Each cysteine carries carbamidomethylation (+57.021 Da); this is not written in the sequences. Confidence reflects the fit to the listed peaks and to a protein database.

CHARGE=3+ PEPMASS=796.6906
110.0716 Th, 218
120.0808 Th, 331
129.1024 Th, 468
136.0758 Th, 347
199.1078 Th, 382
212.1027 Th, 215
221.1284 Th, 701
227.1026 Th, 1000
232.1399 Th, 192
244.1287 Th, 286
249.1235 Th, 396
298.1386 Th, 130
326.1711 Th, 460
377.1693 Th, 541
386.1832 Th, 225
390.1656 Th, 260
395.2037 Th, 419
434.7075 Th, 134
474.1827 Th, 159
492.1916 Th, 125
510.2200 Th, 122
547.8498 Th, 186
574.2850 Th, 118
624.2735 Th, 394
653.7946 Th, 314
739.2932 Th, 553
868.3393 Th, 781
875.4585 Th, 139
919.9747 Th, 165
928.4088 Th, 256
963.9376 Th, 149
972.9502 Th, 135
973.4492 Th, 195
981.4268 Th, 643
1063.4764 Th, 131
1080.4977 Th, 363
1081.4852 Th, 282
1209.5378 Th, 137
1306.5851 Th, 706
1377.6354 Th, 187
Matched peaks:
ion	m/z
F immonium	120.0808
Y immonium	136.0758
internal TP	199.1078
internal PE	227.1026
y2	232.1399
internal APE	298.1386
internal PEV	326.1711
internal PEY	390.1656
y3	395.2037
internal PEYLA	574.2850
y5	624.2735
y11²⁺	653.7946
y6	739.2932
y7	868.3393
y8	981.4268
y9-NH3	1063.4764
y9	1080.4977
y10	1209.5378
y11	1306.5851
y12	1377.6354
Match: [Carbamyl]-FCGTPEYLAPEVLEDNDYGR
Estimated confidence: high, 90%
Formula: C104H150N26O37S
Theoretical neutral mass: 2387.0376 Da
Precursor mass error: +5.2 ppm
Explained intensity: 61%
Backbone bonds with an ion: 10 of 19

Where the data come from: The sample was obtained from Homo sapiens. Fragmentation was done with HCD.